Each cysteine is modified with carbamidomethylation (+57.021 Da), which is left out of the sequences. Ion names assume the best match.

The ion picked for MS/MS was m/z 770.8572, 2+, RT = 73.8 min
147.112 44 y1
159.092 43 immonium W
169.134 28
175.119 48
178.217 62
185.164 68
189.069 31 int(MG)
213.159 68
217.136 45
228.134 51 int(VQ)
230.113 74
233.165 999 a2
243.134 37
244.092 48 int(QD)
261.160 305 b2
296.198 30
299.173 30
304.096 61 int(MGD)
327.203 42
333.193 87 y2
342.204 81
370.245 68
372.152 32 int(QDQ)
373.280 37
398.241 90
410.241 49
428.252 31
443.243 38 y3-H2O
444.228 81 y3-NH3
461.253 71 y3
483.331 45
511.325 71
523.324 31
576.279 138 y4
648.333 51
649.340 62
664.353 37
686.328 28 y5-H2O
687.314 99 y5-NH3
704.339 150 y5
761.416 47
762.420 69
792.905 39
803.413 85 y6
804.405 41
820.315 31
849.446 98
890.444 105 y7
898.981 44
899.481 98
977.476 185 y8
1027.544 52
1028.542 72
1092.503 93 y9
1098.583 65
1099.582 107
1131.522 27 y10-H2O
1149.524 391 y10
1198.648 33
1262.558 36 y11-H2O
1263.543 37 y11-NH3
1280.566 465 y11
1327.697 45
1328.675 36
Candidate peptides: {"FIMGDSSVQDQWK": 0.99}
Molecular formula: C68H101N17O22S | Theoretical neutral mass: 1539.7028 Da | Cleavages seen: 11 of 12 | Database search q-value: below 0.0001 | From protein: Tyrosine-protein phosphatase non-receptor type 1 (PTPN1, P18031) | Residues: 280-292 | Protein's organism: Homo sapiens | Precursor neutral mass: 1539.700 Da | Residues the ladder does not order: F1-I2

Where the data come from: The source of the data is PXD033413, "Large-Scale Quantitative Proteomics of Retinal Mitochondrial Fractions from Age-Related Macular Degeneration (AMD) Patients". The origin of the sample is Homo sapiens. Sample details: material: retinal pigment epithelium, organelle-enriched fraction; clinical group: early AMD (Minnesota Grading System stage 2). Proteolysis was carried out with trypsin. Tandem mass spectra were obtained on Orbitrap Fusion Lumos.